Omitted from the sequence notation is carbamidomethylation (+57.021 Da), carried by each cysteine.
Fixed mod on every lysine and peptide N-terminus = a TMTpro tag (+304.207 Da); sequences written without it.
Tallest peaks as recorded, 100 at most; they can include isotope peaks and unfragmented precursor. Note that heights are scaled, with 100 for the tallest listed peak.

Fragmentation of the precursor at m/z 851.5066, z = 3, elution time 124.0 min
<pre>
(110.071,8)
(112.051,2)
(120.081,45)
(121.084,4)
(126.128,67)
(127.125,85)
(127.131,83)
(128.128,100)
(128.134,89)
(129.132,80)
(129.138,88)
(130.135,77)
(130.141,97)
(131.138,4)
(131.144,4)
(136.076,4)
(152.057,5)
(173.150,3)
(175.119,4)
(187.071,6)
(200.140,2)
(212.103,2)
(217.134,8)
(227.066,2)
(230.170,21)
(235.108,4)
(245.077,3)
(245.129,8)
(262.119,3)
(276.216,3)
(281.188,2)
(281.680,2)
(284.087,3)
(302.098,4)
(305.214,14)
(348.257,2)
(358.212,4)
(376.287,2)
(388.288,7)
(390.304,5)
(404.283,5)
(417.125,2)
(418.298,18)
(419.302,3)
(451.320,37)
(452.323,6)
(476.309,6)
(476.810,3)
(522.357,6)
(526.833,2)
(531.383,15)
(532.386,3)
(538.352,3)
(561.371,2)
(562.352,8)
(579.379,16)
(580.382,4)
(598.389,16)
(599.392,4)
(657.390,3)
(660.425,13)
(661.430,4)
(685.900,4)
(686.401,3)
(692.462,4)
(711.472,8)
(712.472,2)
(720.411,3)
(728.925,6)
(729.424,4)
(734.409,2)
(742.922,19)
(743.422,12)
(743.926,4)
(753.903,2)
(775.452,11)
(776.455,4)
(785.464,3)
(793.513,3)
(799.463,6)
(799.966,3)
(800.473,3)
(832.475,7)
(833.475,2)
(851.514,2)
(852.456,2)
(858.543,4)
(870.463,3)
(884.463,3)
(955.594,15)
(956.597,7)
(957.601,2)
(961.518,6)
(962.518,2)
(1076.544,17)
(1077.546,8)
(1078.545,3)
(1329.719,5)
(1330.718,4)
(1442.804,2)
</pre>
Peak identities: y1 (451.320) | y2 (598.389) | y3 (711.472) | y4 (858.543) | y5 (955.594) | b1 (404.283) | b3²⁺ (476.309) | b4²⁺ (526.833) | b6²⁺ (657.390) | b7²⁺ (685.900) | b8²⁺ (742.922) | b9²⁺ (799.463) | y2-H2O (580.382) | b8-NH3²⁺ (734.409) | a1 (376.287) | internal LPF (358.212) | imm. F (120.081) | whole tag (305.214) | tag reporter (126.128) | tag reporter (127.125) | tag reporter (127.131) | tag reporter (128.128) | tag reporter (128.134) | tag reporter (129.132) | tag reporter (129.138) | tag reporter (130.135) | tag reporter (130.141) | tag reporter (131.138) | tag reporter (131.144) | imm. F 13C (121.084) | y1 13C (452.323) | b3²⁺ 13C (476.810) | y2 13C (599.392) | b7²⁺ 13C (686.401) | y3 13C (712.472) | b8²⁺ 13C (743.422) | b8²⁺ 13C2 (743.926) | b9²⁺ 13C (799.966) | b9²⁺ 13C2 (800.473) | y5 13C (956.597) | y5 13C2 (957.601)
Interpretation: VKDTFNGNLPFLFK (0.99)
Chemical formula: C103[13C]21H193N21[15N]6O29
Calculated mass: 2551.4984 Da
Explained intensity: 77%
Backbone bonds with an ion: 11 of 13
Protein: Mannose-6-phosphate isomerase (MPI, P34949)
Precursor neutral mass: 2551.498 Da

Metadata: The sample was obtained from Homo sapiens. Proteins were subjected to digestion with trypsin. Measured on Orbitrap Exploris 480 (HCD).